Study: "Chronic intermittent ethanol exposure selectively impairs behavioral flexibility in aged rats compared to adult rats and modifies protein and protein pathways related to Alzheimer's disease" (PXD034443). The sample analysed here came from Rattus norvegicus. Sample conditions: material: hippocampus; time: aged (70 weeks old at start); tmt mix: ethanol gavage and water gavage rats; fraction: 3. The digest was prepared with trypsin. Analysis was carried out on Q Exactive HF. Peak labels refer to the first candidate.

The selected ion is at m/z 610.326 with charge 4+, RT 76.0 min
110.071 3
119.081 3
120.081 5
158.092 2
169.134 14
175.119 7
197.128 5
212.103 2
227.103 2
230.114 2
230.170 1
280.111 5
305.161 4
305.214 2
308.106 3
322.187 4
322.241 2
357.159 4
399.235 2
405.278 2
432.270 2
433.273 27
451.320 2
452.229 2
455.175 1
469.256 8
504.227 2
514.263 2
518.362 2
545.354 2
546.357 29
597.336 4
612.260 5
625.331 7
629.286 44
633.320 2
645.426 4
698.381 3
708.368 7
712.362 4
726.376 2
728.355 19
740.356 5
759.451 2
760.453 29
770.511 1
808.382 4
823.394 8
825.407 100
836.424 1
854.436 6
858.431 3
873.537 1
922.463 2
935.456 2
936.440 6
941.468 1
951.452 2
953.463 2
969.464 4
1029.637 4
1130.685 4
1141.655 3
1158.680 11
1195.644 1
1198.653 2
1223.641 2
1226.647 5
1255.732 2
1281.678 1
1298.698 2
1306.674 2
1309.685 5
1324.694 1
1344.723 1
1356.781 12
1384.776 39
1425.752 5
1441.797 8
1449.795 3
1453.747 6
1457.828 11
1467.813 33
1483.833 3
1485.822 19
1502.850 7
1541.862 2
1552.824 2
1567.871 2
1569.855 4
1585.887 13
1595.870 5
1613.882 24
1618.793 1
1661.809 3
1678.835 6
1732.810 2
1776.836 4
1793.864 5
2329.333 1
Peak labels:
m/z 175.119: y1
m/z 322.187: y2
m/z 469.256: y3
m/z 629.286: y4
m/z 728.355: y5
m/z 825.407: y6
m/z 953.463: y7
m/z 1678.835: y13
m/z 1793.864: y14
m/z 433.273: b1
m/z 546.357: b2
m/z 645.426: b3
m/z 760.453: b4
m/z 873.537: b5
m/z 1029.637: b6
m/z 1158.680: b7
m/z 1255.732: b8
m/z 1384.776: b9
m/z 1485.822: b10
m/z 1613.882: b11
m/z 158.092: y1-NH3
m/z 305.161: y2-NH3
m/z 452.229: y3-NH3
m/z 612.260: y4-NH3
m/z 808.382: y6-NH3
m/z 936.440: y7-NH3
m/z 1661.809: y13-NH3
m/z 1776.836: y14-NH3
m/z 1141.655: b7-NH3
m/z 1467.813: b10-H2O
m/z 1595.870: b11-H2O
m/z 405.278: a1
m/z 518.362: a2
m/z 1130.685: a7
m/z 1356.781: a9
m/z 1457.828: a10
m/z 1585.887: a11
m/z 169.134: internal PV-CO
m/z 197.128: internal PV
m/z 212.103: internal TQ-H2O
m/z 227.103: internal EP
m/z 230.114: internal TQ
m/z 280.111: internal C[Carbamidomethyl]F-CO
m/z 308.106: internal C[Carbamidomethyl]F
m/z 357.159: internal PVC[Carbamidomethyl]
m/z 399.235: internal IRE
m/z 455.175: internal C[Carbamidomethyl]FF
m/z 504.227: internal PVC[Carbamidomethyl]F
m/z 514.263: internal DIRE
m/z 120.081: F immonium
m/z 305.214: tag ion
Call: [TMTpro]-QLVDIREPETQPVC[Carbamidomethyl]FFR
Confidence: 99%
Modifications: a TMTpro tag on the N-terminus and carbamidomethylation on C14; Chemical formula: C103[13C]7H173N27[15N]2O31S; Bond coverage: 16 of 16; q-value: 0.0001